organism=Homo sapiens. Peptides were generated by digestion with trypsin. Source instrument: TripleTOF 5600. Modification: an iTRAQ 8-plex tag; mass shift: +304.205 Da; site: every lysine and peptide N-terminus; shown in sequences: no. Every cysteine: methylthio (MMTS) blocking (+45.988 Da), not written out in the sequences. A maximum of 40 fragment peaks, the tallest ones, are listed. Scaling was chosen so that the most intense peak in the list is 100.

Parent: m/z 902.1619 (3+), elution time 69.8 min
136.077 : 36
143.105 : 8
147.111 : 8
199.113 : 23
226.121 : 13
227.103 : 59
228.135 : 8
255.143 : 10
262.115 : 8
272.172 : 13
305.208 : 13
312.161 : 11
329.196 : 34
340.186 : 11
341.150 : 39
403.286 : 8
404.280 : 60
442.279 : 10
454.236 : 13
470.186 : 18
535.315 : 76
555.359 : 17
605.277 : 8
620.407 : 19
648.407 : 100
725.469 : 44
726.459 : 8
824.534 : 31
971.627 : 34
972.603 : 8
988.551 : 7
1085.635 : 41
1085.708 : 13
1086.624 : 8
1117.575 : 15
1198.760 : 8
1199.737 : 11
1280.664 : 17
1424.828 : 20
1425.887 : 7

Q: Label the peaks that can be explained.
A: 272.172 [y2], 329.196 [y3], 442.279 [y4], 555.359 [y5], 725.469 [y7], 824.534 [y8], 1085.635 [y10], 1424.828 [y13], 404.280 [b1], 535.315 [b2], 648.407 [b3], 988.551 [b6], 1117.575 [b7], 1280.664 [b8], 255.143 [y2-NH3], 312.161 [y3-NH3], 620.407 [a3], 226.121 [internal PQ], 227.103 [internal PE], 228.135 [internal IN], 340.186 [internal PEI], 470.186 [internal PQDE], 136.077 [immonium Y]

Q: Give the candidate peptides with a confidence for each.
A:
#1 VMIPQDEYPEINFVGLLIGPR, probability 99%

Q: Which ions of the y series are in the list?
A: y2, y3, y4, y5, y7, y8, y10 and y13.

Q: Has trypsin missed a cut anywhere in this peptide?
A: The peptide contains none.